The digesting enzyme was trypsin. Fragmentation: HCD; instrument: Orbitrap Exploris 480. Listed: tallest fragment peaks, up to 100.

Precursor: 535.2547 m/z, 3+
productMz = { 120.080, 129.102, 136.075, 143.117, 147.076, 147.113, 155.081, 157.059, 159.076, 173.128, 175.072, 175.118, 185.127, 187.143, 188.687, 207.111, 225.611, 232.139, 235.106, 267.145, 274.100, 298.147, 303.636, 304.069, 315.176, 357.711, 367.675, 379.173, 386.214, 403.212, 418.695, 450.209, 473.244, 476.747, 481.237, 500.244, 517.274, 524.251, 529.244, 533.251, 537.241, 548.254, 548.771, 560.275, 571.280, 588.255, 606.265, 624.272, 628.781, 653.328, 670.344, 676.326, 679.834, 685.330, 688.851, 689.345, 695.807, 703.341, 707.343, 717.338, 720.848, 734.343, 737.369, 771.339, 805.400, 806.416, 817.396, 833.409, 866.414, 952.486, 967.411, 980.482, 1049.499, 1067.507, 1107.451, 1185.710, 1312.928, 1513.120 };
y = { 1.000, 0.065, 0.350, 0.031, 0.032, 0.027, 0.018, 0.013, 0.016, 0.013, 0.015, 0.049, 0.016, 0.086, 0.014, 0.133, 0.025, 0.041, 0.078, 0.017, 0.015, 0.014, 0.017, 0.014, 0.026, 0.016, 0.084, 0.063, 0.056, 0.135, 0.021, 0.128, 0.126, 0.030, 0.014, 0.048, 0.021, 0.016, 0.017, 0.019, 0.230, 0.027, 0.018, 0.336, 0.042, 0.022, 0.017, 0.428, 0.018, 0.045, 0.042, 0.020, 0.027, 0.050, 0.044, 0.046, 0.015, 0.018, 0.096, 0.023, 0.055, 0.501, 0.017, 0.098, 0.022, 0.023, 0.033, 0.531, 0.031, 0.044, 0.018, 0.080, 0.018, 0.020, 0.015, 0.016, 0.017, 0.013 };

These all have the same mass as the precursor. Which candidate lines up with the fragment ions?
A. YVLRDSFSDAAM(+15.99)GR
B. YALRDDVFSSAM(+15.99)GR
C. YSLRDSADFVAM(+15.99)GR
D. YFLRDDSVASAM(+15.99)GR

B - YALRDDVFSSAM(+15.99)GR.

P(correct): 99%
Peak assignments:
Imm-F: 120.080
b7: 833.409
b6: 734.343
y6: 624.272
Imm-Y: 136.075
y6-CH4SO: 560.275
y5: 537.241
a2: 207.111
y4: 450.209
y5-CH4SO: 473.244
y7: 771.339
y7-CH4SO: 707.343
b6++: 367.675
b8: 980.482
b2: 235.106
y3: 379.173
y4-CH4SO: 386.214
y13++: 720.848
y12++: 685.330
y1: 175.118
int LRDD: 500.244
y12-CH4SO++: 653.328
a8: 952.486
y2: 232.139
y3-CH4SO: 315.176
y4++: 225.611
y8-CH4SO: 806.416
y12-H2O++: 676.326
b9: 1067.507
b9-H2O: 1049.499
y11++: 628.781
precursor-H2O+++: 529.244
y6-H2O++: 303.636
y6-H2O: 606.265
int AL: 185.127
int SA: 159.076